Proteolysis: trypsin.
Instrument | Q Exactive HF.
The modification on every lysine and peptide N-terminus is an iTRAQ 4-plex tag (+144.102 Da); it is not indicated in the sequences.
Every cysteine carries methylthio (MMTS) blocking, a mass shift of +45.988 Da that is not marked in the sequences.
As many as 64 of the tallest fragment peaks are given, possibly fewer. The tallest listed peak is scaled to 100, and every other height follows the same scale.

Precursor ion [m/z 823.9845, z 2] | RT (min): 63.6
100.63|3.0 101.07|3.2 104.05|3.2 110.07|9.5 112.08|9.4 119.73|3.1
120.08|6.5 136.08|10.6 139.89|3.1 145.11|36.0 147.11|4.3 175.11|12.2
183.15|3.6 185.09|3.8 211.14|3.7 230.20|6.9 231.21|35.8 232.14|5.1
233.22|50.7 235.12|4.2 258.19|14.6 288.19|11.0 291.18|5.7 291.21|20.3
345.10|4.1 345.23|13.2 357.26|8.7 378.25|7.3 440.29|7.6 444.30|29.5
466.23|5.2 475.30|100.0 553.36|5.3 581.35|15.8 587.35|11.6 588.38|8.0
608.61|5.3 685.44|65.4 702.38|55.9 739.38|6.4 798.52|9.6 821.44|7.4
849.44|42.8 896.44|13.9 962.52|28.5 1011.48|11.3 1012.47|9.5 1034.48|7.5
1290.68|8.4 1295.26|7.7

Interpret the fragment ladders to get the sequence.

The precursor m/z of 823.9845 at charge 2+ translates to a neutral mass of 1645.954 Da.

y series, read from the C-terminus, beginning at water plus a proton (19.018):
y1 291.21: +272.19 = K(+144.10)
y2 378.25: +87.04 = S
y3 475.30: +97.05 = P
y4 588.38: +113.08 = L/I
y5 685.44: +97.06 = P
y6 798.52: +113.08 = L/I
Gap from the last y ion to MH+: 848.44 = an unresolved gap

b-ion ladder, read starting at the N-terminus, from a single proton (1.007):
b1 258.19: +257.18 = L/I with the terminal +144.10
b2 357.26: +99.07 = V
b4 587.35: +230.09 = possibly E + T, or M + V
b5 702.38: +115.03 = D
b6 849.44: +147.06 = F
b7 962.52: +113.08 = L/I

The steps fix LV<230.09>DFLPLPSK, where a mass stands for residues that they leave open. Read L as L or I.

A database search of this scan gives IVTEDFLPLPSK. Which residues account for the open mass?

- TE: calculated 230.090, observed 230.09
The whole peptide comes to 1645.953 Da, against 1645.954 measured.

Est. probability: 99%
Ion assignments: immonium F 120.08, whole tag 145.11, int. LP-28 183.15, int. PS 185.09, int. LP 211.14, a1 230.20, b1 258.19, y1 291.21, b2 357.26, y2 378.25, b3-18 440.29, y3 475.30, b4 587.35, y4 588.38, y5 685.44, b5 702.38, y6 798.52, b6 849.44, b7 962.52